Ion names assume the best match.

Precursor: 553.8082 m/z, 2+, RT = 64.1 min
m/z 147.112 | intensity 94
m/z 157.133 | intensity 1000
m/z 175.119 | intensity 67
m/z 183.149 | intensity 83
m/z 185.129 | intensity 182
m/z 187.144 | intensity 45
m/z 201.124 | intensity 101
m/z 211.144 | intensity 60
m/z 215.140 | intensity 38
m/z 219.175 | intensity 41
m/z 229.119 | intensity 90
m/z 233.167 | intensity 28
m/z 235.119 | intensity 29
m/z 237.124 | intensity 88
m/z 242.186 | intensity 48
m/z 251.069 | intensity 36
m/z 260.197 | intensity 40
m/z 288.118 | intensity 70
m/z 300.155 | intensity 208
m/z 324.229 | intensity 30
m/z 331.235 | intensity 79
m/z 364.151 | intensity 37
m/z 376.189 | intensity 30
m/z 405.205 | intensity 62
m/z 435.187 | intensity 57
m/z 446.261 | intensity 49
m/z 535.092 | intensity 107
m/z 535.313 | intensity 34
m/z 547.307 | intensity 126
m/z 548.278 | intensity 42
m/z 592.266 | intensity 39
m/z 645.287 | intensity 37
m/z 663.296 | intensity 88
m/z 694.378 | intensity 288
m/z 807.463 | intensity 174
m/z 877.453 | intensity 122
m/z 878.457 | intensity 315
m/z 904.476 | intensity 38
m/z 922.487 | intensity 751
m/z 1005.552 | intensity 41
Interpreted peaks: y1 147.112, y2 260.197, y3 331.235, y4 446.261, y5 547.307, y6 694.378, y7 807.463, y8 922.487, b2 185.129, b3 300.155, y2-H2O 242.186, y8-H2O 904.476, a2 157.133, internal ID-CO 201.124, internal ID 229.119, internal TDA 288.118, internal FTD 364.151, internal DLF 376.189, internal FTDA 435.187
Likeliest peptide: AIDLFTDAIK (confidence 0.99)
PTMs: none
Explained intensity: 71%
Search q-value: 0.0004
Neutral mass: 1105.602 Da
Order not shown by the fragments: A1-I2

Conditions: Species sampled: Homo sapiens. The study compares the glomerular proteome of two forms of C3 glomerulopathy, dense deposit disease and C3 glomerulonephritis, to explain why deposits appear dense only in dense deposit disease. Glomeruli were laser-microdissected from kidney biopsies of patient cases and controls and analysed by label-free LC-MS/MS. Experimental condition: material: laser-microdissected glomeruli (FFPE kidney biopsy); clinical group: C3 glomerulonephritis. The proteins underwent trypsin digestion.